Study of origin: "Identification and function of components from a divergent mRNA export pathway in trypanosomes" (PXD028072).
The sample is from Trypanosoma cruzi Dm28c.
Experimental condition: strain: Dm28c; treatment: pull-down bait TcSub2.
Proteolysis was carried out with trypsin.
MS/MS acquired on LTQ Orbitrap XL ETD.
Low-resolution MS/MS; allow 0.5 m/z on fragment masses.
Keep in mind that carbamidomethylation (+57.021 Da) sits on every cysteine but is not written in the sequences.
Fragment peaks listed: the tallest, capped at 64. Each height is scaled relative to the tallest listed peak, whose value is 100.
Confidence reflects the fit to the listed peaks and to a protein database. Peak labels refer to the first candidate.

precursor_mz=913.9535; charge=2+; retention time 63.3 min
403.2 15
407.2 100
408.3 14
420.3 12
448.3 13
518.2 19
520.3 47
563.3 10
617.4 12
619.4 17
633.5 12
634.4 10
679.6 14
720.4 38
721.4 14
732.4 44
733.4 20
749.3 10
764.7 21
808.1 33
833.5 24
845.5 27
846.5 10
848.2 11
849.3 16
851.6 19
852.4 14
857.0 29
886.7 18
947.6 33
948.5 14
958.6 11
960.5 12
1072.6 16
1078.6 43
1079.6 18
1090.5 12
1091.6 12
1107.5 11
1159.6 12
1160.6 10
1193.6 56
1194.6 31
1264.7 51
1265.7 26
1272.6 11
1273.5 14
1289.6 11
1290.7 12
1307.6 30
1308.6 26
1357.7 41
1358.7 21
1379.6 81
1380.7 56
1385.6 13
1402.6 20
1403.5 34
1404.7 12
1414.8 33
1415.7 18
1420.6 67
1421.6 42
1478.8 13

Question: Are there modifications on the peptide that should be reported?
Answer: No modification to report.

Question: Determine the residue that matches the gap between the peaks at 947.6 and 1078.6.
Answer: The gap equals 131.0 and corresponds to methionine (M), which has a residue mass of 131.0.

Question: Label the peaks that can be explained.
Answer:
* 407.2 = y(3)
* 520.3 = y(4)
* 720.4 = y(6)
* 833.5 = y(7)
* 947.6 = y(8)
* 1078.6 = y(9)
* 1193.6 = y(10)
* 1264.7 = y(11)
* 1379.6 = y(12)
* 1478.8 = y(13)
* 448.3 = b(4)
* 563.3 = b(5)
* 749.3 = b(7)
* 1107.5 = b(10)
* 1307.6 = b(12)
* 1420.6 = b(13)
* 1289.6 = b(12)-18
* 1402.6 = b(13)-18
* 408.3 = y(3) iso1
* 721.4 = y(6) iso1
* 948.5 = y(8) iso1
* 1079.6 = y(9) iso1
* 1194.6 = y(10) iso1
* 1265.7 = y(11) iso1
* 1308.6 = b(12) iso1
* 1380.7 = y(12) iso1
* 1421.6 = b(13) iso1

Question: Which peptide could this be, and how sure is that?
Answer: FSNVDADMNLSLLPYK (99%)

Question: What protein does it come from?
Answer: Uncharacterized protein (C3747_21g13, A0A2V2X7E7), residues 178 to 193 (other genes whose proteins hold it: 1).

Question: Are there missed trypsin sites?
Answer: Zero missed sites.